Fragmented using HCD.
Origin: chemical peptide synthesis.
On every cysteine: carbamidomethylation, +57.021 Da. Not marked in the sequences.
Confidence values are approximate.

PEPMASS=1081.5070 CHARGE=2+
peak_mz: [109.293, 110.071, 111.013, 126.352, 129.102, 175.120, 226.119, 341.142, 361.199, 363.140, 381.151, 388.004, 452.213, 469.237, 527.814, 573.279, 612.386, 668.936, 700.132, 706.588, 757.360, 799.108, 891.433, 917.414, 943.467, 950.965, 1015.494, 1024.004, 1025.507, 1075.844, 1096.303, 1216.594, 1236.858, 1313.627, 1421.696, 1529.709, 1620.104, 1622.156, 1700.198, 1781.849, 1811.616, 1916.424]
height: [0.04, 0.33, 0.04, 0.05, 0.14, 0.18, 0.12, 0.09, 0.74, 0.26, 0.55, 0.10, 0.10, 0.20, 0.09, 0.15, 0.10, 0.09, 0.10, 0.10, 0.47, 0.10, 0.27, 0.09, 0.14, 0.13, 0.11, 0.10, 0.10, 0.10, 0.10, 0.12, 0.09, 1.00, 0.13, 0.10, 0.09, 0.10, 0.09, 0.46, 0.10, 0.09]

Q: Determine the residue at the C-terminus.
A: That is arginine (R).

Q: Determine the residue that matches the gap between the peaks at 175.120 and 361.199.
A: The residue mass of tryptophan (W) is 186.079, which matches the gap of 186.079.

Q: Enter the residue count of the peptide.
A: It contains 18 residues.

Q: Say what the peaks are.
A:
175.120	y1 +R
361.199	y2 +W
573.279	y4 +PD
757.360	y6 +PS
943.467	y8 +SV
1216.594	y10 +SW
1313.627	y11 +P
1781.849	y15
891.433	y15++
1024.004	y17++ +QH
381.151	b3 +DQH
950.965	y16-H2O++
1015.494	y17-NH3++
363.140	b3-H2O
110.071	imm(H)

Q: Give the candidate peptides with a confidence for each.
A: DQHPENKPSWSVPSPDWR, probability 99%

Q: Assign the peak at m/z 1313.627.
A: The ion y11 gives the peak at m/z 1313.627; it corresponds to the last 11 residues (PSWSVPSPDWR), charge 1+.

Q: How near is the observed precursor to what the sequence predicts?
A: Calculation gives m/z 1081.5061, hence an error of +0.8 ppm.